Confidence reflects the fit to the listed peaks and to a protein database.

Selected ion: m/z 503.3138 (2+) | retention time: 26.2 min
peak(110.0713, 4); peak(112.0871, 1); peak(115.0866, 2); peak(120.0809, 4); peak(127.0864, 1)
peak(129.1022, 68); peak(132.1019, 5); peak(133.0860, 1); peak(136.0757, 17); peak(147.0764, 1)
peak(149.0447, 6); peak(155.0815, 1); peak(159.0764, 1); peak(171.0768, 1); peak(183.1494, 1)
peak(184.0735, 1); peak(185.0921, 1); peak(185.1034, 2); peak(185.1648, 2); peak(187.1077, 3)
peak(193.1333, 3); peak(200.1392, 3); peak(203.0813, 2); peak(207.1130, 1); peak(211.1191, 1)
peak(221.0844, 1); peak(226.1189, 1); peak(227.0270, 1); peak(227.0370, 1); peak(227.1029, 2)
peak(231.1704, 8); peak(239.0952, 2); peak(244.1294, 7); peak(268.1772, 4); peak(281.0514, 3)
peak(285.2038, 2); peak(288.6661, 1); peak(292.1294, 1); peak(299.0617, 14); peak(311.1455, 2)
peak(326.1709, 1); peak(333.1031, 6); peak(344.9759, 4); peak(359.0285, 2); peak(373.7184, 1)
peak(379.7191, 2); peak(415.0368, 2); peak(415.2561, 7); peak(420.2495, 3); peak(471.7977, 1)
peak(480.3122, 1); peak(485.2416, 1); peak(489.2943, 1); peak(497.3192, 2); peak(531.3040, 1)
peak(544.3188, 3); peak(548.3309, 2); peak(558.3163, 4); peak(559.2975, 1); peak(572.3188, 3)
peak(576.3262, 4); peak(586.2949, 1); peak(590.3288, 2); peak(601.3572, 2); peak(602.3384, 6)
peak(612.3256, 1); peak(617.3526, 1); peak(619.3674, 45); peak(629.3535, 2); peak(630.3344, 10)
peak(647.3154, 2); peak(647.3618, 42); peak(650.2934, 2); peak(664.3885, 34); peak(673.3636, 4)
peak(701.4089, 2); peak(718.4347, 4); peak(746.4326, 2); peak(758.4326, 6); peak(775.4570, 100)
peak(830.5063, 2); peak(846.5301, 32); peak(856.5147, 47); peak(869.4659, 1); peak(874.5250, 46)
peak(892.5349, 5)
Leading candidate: KRFGSAKVI (75%); else KRFGSAKVL (25%)
Peaks accounted for, taking the likeliest candidate: 112.0871 -> imm R-NH3 | 120.0809 -> imm F | 132.1019 -> y1+ | 159.0764 -> internal SA | 200.1392 -> internal AK | 231.1704 -> y2+ | 268.1772 -> b2-NH3+ | 285.2038 -> b2+ | 288.6661 -> b5++ | 292.1294 -> internal FGS | 379.7191 -> b7-NH3++ | 489.2943 -> b4+ | 548.3309 -> a5+ | 558.3163 -> b5-H2O+ | 559.2975 -> b5-NH3+ | 576.3262 -> b5+ | 619.3674 -> a6+ | 629.3535 -> b6-H2O+ | 630.3344 -> b6-NH3+ | 647.3618 -> b6+ | 758.4326 -> b7-NH3+ | 775.4570 -> b7+ | 846.5301 -> a8+ | 856.5147 -> b8-H2O+ | 874.5250 -> b8+

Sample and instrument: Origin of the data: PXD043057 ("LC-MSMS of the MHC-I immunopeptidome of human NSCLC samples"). Origin (species): Homo sapiens. Sample details: material: lung tumor tissue; clinical group: non-small cell lung carcinoma; extract: MHC class I immunoprecipitation (W6/32), eluted peptides. The spectra come from peptides that were not subjected to protease digestion. Acquisition instrument: orbitrap.